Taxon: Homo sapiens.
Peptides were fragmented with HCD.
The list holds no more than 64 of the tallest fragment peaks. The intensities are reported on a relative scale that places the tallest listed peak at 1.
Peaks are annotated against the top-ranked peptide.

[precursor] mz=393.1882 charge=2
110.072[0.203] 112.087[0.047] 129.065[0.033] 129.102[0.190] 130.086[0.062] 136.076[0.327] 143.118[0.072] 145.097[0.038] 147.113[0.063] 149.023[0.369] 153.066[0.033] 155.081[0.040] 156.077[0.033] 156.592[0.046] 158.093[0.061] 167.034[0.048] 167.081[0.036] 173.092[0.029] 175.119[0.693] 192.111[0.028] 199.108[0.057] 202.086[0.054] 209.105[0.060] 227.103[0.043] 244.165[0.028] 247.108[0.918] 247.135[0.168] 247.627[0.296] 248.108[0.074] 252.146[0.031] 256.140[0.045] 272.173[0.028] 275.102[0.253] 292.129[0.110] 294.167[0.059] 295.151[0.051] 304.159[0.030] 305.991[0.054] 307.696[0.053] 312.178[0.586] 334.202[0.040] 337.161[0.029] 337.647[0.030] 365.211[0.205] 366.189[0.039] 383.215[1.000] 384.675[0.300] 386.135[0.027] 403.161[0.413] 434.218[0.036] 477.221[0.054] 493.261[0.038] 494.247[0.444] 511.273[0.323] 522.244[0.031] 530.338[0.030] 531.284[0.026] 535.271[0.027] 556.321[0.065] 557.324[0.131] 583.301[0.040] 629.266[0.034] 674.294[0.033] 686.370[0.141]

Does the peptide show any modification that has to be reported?
Yes; cyclisation to pyroglutamate on the N-terminus.

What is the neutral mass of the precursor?
The m/z less the proton mass (1.00728), all multiplied by 2, is 784.362 Da.

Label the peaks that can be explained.
Imm-H = 110.072, Imm-R-NH3 = 112.087, Imm-Y = 136.076, y1-NH3 = 158.093, y1 = 175.119, internal AH = 209.105, a2 = 247.108, y4-NH3++ = 247.627, y4++ = 256.140, b2 = 275.102, internal YQ = 292.129, y2-H2O = 294.167, y2-NH3 = 295.151, y2 = 312.178, internal QAH = 337.161, y3-NH3 = 366.189, y3 = 383.215, parent-NH3++ = 384.675, b3-NH3 = 386.135, b3 = 403.161, y4-H2O = 493.261, y4-NH3 = 494.247, y4 = 511.273

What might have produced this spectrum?
[-17.0265]-QYQAHR [0.90]

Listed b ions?
b2 and b3.

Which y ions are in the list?
y1, y2, y3 and y4.

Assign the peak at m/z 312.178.
That's y2 at m/z 312.178, in other words the last 2 residues (HR), charge 1+.